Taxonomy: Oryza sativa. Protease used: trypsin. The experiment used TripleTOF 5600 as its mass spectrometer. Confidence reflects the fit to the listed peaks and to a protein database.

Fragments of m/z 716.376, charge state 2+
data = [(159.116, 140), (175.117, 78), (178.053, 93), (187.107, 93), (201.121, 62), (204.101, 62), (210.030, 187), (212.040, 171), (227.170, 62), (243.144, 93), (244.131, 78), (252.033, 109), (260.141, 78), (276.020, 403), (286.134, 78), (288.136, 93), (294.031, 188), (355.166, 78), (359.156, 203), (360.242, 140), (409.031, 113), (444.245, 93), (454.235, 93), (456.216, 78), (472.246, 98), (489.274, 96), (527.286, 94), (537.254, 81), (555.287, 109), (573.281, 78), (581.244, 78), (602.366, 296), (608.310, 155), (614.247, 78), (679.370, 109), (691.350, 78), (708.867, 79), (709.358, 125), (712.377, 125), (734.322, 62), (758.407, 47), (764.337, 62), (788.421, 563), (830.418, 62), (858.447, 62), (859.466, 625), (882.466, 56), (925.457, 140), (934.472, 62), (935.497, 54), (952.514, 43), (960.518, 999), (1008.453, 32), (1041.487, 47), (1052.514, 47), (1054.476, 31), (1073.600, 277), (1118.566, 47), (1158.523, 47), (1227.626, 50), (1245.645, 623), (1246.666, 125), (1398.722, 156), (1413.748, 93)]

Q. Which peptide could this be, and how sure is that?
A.
* SVGDLTAADLEGKR - high, 99%

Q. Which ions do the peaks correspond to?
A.
a2 159.116
y1 175.117
b2 187.107
b3 244.131
b4 359.156
y3 360.242
a5 444.245
b5-18 454.235
b5 472.246
y4 489.274
b6-18 555.287
b6 573.281
y5 602.366
y7 788.421
y8 859.466
b10-18 925.457
y9 960.518
y10 1073.600
y12-18 1227.626
y12 1245.645

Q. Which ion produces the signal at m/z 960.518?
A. The peak at m/z 960.518 comes from y9, that is, the last 9 residues (TAADLEGKR), charge 1+.

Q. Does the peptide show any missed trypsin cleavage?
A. n = 1; after K13.